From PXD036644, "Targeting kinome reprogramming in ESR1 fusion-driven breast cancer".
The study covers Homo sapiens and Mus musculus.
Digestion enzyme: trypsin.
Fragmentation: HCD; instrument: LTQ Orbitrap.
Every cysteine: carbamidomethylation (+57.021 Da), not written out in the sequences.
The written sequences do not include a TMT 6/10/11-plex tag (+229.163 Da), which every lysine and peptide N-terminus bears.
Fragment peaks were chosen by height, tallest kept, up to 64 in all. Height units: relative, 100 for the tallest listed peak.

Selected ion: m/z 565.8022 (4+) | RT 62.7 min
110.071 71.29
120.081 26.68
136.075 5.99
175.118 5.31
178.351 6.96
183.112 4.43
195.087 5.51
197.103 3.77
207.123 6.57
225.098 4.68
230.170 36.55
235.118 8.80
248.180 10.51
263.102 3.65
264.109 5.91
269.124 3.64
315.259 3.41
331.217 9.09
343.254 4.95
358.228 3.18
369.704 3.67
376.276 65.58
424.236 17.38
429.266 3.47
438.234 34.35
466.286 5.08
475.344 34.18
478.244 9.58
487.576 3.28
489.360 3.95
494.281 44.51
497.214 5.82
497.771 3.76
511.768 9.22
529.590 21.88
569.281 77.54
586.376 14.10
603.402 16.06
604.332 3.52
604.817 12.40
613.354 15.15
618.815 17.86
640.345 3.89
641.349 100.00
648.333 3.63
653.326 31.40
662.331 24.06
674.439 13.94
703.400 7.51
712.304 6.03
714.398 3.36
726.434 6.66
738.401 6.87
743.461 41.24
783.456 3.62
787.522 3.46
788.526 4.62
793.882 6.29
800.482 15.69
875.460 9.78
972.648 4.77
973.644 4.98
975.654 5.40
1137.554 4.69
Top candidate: TYFPHFDVSHGS(-18.01)AQVK 90%
Mods: dehydration on S12 | Molecular formula: C100[13C]8H156N24[15N]2O27 | Calculated mass: 2259.1842 Da | Share of listed intensity explained: 85% | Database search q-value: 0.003 | Measured neutral mass: 2259.180 Da | Order taken from the database: none
Assigned peaks:
y1	376.28
y2	475.34
y3	603.40
y4	674.44
y5	743.46
y6	800.48
b1	331.22
b2	494.28
b3	641.35
b4	738.40
b5	875.46
b5++	438.23
b6++	511.77
b7	1137.55
b7++	569.28
b8++	618.82
b9++	662.33
b10+++	487.58
b12++	793.88
b12+++	529.59
y3-NH3	586.38
y5-NH3	726.43
y6-NH3	783.46
b9-H2O++	653.33
a2	466.29
a3	613.35
int HG	195.09
int SH-CO	197.10
int PH-CO	207.12
int SH	225.10
int PH	235.12
int FD	263.10
int HGS(-18.01)	264.11
int S(-18.01)AQ	269.12
int PHFD	497.21
immonium H	110.07
immonium F	120.08
immonium Y	136.08
intact tag	230.17